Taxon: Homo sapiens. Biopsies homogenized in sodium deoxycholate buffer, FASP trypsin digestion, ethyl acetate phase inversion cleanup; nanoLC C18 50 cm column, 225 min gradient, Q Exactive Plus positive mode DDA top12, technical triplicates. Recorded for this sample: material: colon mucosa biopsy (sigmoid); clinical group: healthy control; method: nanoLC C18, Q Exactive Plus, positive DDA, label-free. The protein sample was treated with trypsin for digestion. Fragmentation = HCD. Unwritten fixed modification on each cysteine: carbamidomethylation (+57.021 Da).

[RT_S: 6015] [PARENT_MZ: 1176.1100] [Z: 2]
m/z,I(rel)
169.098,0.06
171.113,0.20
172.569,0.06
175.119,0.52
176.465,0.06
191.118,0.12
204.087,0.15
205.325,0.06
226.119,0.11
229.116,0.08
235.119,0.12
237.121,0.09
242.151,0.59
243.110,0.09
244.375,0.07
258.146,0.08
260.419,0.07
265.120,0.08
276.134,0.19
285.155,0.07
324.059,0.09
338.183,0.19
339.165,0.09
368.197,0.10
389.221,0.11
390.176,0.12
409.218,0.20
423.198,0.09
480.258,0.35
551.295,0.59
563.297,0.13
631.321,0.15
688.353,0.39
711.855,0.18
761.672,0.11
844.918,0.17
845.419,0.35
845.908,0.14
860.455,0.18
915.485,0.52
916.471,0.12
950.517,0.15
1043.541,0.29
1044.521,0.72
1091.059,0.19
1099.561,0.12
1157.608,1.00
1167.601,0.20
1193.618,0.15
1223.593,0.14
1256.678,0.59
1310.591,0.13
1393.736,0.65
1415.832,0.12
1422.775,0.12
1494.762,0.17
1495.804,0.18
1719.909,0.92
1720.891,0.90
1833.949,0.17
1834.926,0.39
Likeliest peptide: AVAFQNPQTHVIENLHAAAYR picked at isotope +1
Confidence in the match: 90%
Chemical formula: C105H160N32O30
Calculated monoisotopic mass: 2349.1978 Da
Intensity explained: 61%
Bond coverage: 16 of 20
Taxon: Homo sapiens
Neutral mass: 2350.205 Da (M+1 peak)
What each peak is:
b2	171.113
y1	175.119
PQ internal	226.119
b3	242.151
QN internal	243.110
FQ internal	276.134
y2	338.183
b4	389.221
FQN internal	390.176
y3	409.218
y4	480.258
y5	551.295
PQTHV internal	563.297
b6	631.321
y6	688.353
y15^2	860.455
y8	915.485
y9	1044.521
y10	1157.608
b11	1193.618
y11	1256.678
y12	1393.736
y15	1719.909
y16	1833.949